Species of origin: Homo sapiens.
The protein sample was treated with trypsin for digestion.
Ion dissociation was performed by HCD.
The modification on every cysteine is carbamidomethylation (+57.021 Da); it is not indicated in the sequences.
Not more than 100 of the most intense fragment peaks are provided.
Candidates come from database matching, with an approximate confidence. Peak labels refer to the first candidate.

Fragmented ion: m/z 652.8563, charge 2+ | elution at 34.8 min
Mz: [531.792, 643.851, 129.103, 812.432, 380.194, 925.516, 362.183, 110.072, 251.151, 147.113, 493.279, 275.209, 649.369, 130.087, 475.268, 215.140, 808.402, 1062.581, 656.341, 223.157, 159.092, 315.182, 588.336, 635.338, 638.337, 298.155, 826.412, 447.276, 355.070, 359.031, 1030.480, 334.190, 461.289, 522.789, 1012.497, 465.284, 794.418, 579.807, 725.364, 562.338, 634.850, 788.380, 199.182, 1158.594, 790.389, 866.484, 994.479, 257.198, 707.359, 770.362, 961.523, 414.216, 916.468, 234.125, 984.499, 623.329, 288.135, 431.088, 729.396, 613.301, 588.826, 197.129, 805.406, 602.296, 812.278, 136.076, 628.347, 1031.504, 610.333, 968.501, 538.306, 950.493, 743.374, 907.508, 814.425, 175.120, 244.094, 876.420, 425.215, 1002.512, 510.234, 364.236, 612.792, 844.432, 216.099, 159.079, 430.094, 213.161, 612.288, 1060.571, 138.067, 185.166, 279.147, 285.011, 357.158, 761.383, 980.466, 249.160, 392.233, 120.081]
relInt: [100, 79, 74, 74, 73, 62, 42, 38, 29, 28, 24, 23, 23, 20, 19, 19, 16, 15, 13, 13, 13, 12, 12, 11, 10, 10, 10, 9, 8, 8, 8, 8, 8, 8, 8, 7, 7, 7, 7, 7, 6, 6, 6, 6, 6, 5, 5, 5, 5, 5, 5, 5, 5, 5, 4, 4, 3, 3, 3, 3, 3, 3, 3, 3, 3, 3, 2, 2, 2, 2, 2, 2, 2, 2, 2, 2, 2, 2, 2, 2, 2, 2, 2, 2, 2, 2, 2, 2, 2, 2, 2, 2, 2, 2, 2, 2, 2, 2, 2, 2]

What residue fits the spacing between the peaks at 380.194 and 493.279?
Taking the difference yields 113.085, in agreement with leucine or isoleucine (L/I), residue mass 113.084.

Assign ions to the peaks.
531.79 y8^2+, 643.85 parent-H2O^2+, 129.10 y1-H2O, 812.43 y6, 380.19 b3, 925.52 y7, 362.18 b3-H2O, 110.07 H immonium, 251.15 int LH, 147.11 y1, 493.28 b4, 275.21 y2, 649.37 y5, 130.09 y1-NH3, 475.27 b4-H2O, 215.14 a2, 1062.58 y8, 656.34 b5, 223.16 int LH-CO, 159.09 W immonium, 315.18 int WK, 588.34 y9^2+, 638.34 b5-H2O, 826.41 b7-H2O, 461.29 y3, 522.79 y8-H2O^2+, 1012.50 b8-H2O, 465.28 a4, 794.42 y6-H2O, 579.81 b9^2+, 725.36 b6-H2O, 562.34 y4, 1158.59 b9, 257.20 y2-H2O, 414.22 int HLY, 288.14 int TW, 136.08 Y immonium, 628.35 a5, 743.37 b6, 907.51 y7-H2O, 364.24 int LHL, 844.43 b7

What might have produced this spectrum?
ELHLYSTWKK - near certain

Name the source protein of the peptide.
Protein FAM153A (FAM153A, Q9UHL3), residues 21 to 30 (other genes whose proteins hold it: 1).

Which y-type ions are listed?
y1, y2, y3, y4, y5, y6, y7, y8 and y9.

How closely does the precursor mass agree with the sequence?
Referenced to the computed m/z of 652.8535, the error is +4.3 ppm.

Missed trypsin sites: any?
1 altogether: after K9.